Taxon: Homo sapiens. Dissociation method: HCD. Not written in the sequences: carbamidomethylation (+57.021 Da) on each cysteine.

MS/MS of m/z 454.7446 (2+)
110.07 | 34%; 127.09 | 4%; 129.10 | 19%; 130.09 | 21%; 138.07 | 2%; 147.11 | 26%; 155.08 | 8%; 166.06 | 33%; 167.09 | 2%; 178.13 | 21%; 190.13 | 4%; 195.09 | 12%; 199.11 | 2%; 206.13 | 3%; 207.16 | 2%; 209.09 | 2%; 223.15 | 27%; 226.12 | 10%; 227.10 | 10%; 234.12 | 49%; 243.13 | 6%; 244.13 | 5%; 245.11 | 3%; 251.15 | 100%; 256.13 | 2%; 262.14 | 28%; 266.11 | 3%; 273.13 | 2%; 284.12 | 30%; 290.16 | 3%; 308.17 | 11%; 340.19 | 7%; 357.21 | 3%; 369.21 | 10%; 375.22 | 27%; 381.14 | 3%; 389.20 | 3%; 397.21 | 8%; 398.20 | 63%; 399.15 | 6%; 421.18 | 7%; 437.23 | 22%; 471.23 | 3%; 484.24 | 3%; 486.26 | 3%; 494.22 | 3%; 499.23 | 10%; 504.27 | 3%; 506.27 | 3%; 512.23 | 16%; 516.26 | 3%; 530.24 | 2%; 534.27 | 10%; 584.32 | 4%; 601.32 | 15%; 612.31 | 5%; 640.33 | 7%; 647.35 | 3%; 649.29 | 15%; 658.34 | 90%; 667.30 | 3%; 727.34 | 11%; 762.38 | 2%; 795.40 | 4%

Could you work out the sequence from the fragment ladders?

Precursor m/z = 454.7446, charge = 2+, neutral mass = 907.475 Da.

y series | from C-terminus | start H2O + H+ (19.018):
y1 147.11: +128.09 = K
y2 262.14: +115.03 = D
y3 375.22: +113.08 = L/I
y4 504.27: +129.05 = E
y5 601.32: +97.05 = P
y6 658.34: +57.02 = G
y7 795.40: +137.06 = H
From the last y ion up to MH+: 113.08 = L/I

Take a proton (1.007) as the start and read the b series from the N-terminus:
b2 251.15: +250.14 = a gap, perhaps H + L/I
b3 308.17: +57.02 = G
b5 534.27: +226.10 = a gap, perhaps E + P
b6 647.35: +113.08 = L/I
b7 762.38: +115.03 = D
What remains between the final b ion and the whole peptide (MH+, less water)? 128.09 = K

So the match is LHGPELDK, and its mass works out to 907.476 Da. The ladders do not distinguish L from I.

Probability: 0.99
Identified fragments:
mz,ion
251.15,b2
658.34,y6
398.20,y7++
110.07,immonium H
284.12,internal GPE
262.14,y2
375.22,y3
223.15,a2
147.11,y1
130.09,y1-NH3
129.10,y1-H2O
601.32,y5
195.09,internal HG
308.17,b3
534.27,b5
227.10,internal PE
155.08,internal GP
397.21,internal GPEL
340.19,internal PEL
421.18,internal HGPE
640.33,y6-H2O
243.13,internal EL
244.13,y2-H2O
127.09,internal GP-CO
795.40,y7
357.21,y3-H2O
245.11,y2-NH3
506.27,a5
389.20,y7-H2O++
290.16,b3-H2O
647.35,b6
504.27,y4
266.11,internal GPE-H2O
486.26,y4-H2O
516.26,b5-H2O
762.38,b7
199.11,internal PE-CO
209.09,internal PE-H2O
167.09,internal HG-CO